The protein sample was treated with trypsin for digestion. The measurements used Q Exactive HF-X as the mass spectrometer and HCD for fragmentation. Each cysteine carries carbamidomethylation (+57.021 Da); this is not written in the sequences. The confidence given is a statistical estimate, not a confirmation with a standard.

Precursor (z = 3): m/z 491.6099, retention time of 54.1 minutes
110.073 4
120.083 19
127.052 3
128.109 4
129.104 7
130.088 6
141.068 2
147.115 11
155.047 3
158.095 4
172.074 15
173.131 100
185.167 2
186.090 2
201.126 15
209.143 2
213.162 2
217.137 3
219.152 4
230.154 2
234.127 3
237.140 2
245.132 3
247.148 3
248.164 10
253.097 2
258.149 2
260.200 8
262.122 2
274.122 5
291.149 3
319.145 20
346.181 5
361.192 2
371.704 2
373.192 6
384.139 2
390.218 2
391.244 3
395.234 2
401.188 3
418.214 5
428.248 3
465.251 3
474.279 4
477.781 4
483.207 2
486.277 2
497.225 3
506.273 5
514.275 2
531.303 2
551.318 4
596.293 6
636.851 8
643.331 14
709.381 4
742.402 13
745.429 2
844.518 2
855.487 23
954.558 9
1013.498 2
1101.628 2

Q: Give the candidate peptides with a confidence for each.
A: SLGNFVLVHDMIK (almost certain)

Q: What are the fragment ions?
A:
| m/z | ion |
|---|---|
| 110.073 | Imm-H |
| 120.083 | Imm-F |
| 129.104 | y(1)-H2O+ |
| 130.088 | y(1)-NH3+ |
| 147.115 | y(1)+ |
| 172.074 | internal-GN |
| 173.131 | a(2)+ |
| 185.167 | internal-VL-CO |
| 201.126 | b(2)+ |
| 209.143 | internal-VH-CO |
| 213.162 | internal-VL |
| 219.152 | internal-FV-CO |
| 230.154 | a(3)+ |
| 234.127 | internal-NF-CO |
| 237.140 | internal-VH |
| 247.148 | internal-FV |
| 253.097 | internal-HD |
| 258.149 | b(3)+ |
| 260.200 | y(2)+ |
| 262.122 | internal-NF |
| 319.145 | internal-GNF |
| 361.192 | internal-NFV |
| 371.704 | y(6)++ |
| 384.139 | internal-HDM |
| 391.244 | y(3)+ |
| 418.214 | internal-GNFV |
| 428.248 | y(7)++ |
| 465.251 | internal-LVHD |
| 474.279 | internal-NFVL |
| 477.781 | y(8)++ |
| 483.207 | internal-VHDM |
| 497.225 | internal-HDMI |
| 506.273 | y(4)+ |
| 551.318 | y(9)++ |
| 636.851 | y(11)++ |
| 643.331 | y(5)+ |
| 742.402 | y(6)+ |
| 855.487 | y(7)+ |
| 954.558 | y(8)+ |
| 1101.628 | y(9)+ |

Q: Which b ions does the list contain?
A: b2 and b3.